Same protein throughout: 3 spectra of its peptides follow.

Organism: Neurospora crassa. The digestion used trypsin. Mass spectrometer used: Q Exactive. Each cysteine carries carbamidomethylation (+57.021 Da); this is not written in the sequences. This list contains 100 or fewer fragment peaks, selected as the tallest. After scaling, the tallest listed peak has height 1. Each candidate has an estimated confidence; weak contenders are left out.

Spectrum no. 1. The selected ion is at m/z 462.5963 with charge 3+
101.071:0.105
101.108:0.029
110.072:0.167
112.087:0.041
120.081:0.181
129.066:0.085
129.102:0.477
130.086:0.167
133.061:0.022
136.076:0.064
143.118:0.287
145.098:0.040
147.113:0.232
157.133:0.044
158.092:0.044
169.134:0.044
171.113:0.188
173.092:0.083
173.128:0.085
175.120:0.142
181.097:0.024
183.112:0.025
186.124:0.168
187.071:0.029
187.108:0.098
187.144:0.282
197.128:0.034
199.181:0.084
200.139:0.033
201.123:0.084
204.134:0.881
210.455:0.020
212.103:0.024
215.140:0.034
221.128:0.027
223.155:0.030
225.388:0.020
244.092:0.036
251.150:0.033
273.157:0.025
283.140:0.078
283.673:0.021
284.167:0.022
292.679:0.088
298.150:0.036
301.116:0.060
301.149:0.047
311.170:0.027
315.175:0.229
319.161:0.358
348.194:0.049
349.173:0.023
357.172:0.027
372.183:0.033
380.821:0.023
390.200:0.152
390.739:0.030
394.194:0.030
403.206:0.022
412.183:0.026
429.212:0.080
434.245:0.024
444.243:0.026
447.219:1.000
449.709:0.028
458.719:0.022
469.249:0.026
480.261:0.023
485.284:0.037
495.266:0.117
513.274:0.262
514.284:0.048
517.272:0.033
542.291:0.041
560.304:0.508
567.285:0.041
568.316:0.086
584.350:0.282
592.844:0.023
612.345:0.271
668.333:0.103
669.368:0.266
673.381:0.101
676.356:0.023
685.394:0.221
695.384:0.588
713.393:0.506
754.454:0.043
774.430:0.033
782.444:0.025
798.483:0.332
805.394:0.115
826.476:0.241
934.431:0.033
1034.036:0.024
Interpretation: ASRPTVTIIGADGK, 0.99
Identified fragments: 101.071 is int. GA-28 | 101.108 is K immonium | 112.087 is R-17 immonium | 129.066 is int. GA | 129.102 is y1-18 | 130.086 is y1-17 | 143.118 is int. IG-28 | 147.113 is y1 | 158.092 is b3(2+) | 171.113 is int. IG | 173.128 is int. TV-28 | 183.112 is int. TV-18 | 186.124 is y2-18 | 187.071 is int. AD | 187.108 is y2-17 | 187.144 is int. TI-28 | 197.128 is int. TI-18 | 201.123 is int. TV | 204.134 is y2 | 215.140 is int. TI | 244.092 is int. GAD | 298.150 is b3-17 | 301.116 is int. GADG | 301.149 is y3-18 | 315.175 is b3 | 319.161 is y3 | 348.194 is b7-18(2+) | 372.183 is y4-18 | 390.200 is y4 | 429.212 is y5-18 | 447.219 is y5 | 485.284 is a5 | 495.266 is b5-18 | 513.274 is b5 | 542.291 is y6-18 | 560.304 is y6 | 584.350 is a6 | 612.345 is b6 | 673.381 is y7 | 685.394 is a7 | 695.384 is b7-18 | 713.393 is b7 | 774.430 is y8 | 798.483 is a8 | 826.476 is b8

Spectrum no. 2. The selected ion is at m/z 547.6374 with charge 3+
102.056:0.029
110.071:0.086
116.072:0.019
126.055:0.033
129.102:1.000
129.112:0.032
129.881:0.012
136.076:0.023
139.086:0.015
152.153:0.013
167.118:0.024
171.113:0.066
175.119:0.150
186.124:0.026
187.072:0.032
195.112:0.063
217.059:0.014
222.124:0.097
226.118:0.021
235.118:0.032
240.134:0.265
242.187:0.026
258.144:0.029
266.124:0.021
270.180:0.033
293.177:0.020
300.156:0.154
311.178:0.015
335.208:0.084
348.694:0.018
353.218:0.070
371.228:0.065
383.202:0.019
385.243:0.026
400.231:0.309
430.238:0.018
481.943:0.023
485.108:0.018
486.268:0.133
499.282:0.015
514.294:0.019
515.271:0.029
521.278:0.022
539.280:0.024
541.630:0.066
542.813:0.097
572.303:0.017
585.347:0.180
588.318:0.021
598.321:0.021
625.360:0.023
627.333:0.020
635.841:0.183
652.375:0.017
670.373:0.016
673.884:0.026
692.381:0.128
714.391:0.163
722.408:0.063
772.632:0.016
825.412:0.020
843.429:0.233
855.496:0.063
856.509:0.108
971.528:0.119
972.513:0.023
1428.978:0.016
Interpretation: EKLGEIKEEGKPQR, 0.99
Identified fragments: 102.056 is a1 | 129.112 is R immonium | 171.113 is int. LG | 175.119 is y1 | 186.124 is int. GK | 187.072 is int. GE | 226.118 is int. PQ | 240.134 is b2-18 | 242.187 is int. KL | 258.144 is b2 | 293.177 is y5(2+) | 300.156 is int. LGE | 348.694 is y6-18(2+) | 353.218 is b3-18 | 371.228 is b3 | 383.202 is y3-17 | 400.231 is y3 | 486.268 is y8(2+) | 539.280 is b5-18 | 541.630 is precursor-18(3+) | 542.813 is y9(2+) | 585.347 is y5 | 598.321 is y10-18(2+) | 627.333 is y11-17(2+) | 635.841 is y11(2+) | 652.375 is b6-18 | 670.373 is b6 | 692.381 is y12(2+) | 714.391 is y6 | 825.412 is y7-18 | 843.429 is y7 | 971.528 is y8

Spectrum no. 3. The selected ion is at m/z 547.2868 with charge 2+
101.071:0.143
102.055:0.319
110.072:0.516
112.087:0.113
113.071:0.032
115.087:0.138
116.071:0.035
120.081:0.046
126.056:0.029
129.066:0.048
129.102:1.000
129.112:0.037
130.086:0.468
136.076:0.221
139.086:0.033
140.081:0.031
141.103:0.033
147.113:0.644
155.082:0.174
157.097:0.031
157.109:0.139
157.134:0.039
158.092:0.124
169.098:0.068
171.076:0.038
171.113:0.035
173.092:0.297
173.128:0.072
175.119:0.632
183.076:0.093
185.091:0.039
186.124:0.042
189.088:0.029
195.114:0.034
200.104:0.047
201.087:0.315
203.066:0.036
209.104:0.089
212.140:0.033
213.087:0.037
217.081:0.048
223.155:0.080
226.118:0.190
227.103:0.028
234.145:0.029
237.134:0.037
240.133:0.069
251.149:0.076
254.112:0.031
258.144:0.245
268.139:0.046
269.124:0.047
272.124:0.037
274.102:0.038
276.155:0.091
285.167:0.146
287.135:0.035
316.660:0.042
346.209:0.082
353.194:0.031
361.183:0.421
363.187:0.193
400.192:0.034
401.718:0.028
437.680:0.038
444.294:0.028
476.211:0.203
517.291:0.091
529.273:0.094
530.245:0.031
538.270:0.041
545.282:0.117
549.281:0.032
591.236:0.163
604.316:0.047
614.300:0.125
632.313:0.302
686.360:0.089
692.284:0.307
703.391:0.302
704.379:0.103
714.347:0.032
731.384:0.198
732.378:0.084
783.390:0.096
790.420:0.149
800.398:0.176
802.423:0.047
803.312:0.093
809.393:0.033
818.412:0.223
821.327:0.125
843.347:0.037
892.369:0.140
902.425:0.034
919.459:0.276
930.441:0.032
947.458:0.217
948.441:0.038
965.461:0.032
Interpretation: RQPYSVSEK, 0.99
Identified fragments: 101.071 is Q immonium | 102.055 is E immonium | 112.087 is R-17 immonium | 129.102 is y1-18 | 129.112 is a1 | 130.086 is y1-17 | 136.076 is Y immonium | 147.113 is y1 | 258.144 is y2-18 | 268.139 is b2-17 | 276.155 is y2 | 285.167 is b2 | 316.660 is b5(2+) | 363.187 is y3 | 476.211 is int. QPYS | 517.291 is a4 | 545.282 is b4 | 549.281 is y5 | 604.316 is a5 | 614.300 is b5-18 | 632.313 is b5 | 703.391 is a6 | 714.347 is b6-17 | 731.384 is b6 | 790.420 is a7 | 800.398 is b7-18 | 809.393 is y7 | 818.412 is b7 | 919.459 is y8-18 | 930.441 is b8-17 | 947.458 is b8

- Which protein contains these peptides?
  60S ribosomal protein L4-A (NCU03757, Q1K7B7).

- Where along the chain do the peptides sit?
  ASRPTVTIIGADGK (2-15), RQPYSVSEK (48-56), EKLGEIKEEGKPQR (337-350).

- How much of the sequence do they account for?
  The sequence coverage is 37 of 361 residues, equal to 10%.